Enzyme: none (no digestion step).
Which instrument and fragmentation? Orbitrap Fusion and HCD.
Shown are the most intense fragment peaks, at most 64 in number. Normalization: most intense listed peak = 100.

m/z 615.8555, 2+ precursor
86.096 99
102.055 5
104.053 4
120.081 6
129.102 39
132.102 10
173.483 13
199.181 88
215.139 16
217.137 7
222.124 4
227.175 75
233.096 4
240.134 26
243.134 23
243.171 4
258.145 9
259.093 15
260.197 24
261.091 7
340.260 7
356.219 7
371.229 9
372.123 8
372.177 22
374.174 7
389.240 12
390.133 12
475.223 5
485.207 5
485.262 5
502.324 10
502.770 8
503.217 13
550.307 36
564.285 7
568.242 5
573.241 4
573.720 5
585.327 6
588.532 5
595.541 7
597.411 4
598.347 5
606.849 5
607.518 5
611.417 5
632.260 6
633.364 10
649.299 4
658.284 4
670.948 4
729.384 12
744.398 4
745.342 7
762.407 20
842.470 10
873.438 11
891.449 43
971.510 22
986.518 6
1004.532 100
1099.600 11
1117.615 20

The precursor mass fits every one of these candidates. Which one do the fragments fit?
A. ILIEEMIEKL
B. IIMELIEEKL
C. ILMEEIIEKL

Final answer: A, ILIEEMIEKL. Number of matched b and y ions: 18 for A, 11 for B and 13 for C.

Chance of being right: 99%
Peak identities: 1004.532 = y8 | 86.096 = imm L/I | 199.181 = a2 | 227.175 = b2 | 891.449 = y7 | 550.307 = b9(2+) | 240.134 = int. EK-H2O | 260.197 = y2 | 243.134 = int. IE | 971.510 = b8 | 372.177 = int. IEE | 762.407 = y6 | 1117.615 = y9 | 215.139 = int. IE-CO | 259.093 = int. EE | 503.217 = int. IEEM | 390.133 = int. EEM | 389.240 = y3 | 729.384 = b6 | 873.438 = y7-H2O | 1099.600 = b9 | 502.324 = y4 | 132.102 = y1 | 842.470 = b7 | 633.364 = y5 | 371.229 = y3-H2O | 258.145 = int. EK | 372.123 = int. EEM-H2O | 502.770 = y8(2+) | 340.260 = b3 | 374.174 = int. EMI | 261.091 = int. EM | 356.219 = int. LIE | 986.518 = y8-H2O | 606.849 = precursor-H2O(2+) | 102.055 = imm E | 485.262 = int. LIEE | 598.347 = b5 | 104.053 = imm M | 243.171 = y2-NH3 | 744.398 = y6-H2O | 233.096 = int. EM-CO